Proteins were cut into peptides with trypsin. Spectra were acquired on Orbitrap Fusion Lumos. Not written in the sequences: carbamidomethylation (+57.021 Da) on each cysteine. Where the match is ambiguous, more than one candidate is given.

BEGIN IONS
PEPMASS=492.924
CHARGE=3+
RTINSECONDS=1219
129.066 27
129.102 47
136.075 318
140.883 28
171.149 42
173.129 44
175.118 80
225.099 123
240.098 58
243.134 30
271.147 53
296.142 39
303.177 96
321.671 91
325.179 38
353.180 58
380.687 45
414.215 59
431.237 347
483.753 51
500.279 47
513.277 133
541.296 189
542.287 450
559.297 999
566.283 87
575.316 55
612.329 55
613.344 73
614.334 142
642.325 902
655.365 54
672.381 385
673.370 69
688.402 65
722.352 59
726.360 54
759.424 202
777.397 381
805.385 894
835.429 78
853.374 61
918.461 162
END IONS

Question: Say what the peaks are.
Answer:
| m/z | ion |
|---|---|
| 175.118 | y1 |
| 303.177 | y2 |
| 431.237 | y3 |
| 559.297 | y4 |
| 672.381 | y5 |
| 835.429 | y6 |
| 513.277 | b4 |
| 642.325 | b5 |
| 805.385 | b6 |
| 918.461 | b7 |
| 414.215 | y3-NH3 |
| 655.365 | y5-NH3 |
| 136.075 | imm(Y) |

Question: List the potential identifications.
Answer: LRDQEYLQQQR
Match confidence: very strong, 99%

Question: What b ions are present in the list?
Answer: b4, b5, b6 and b7.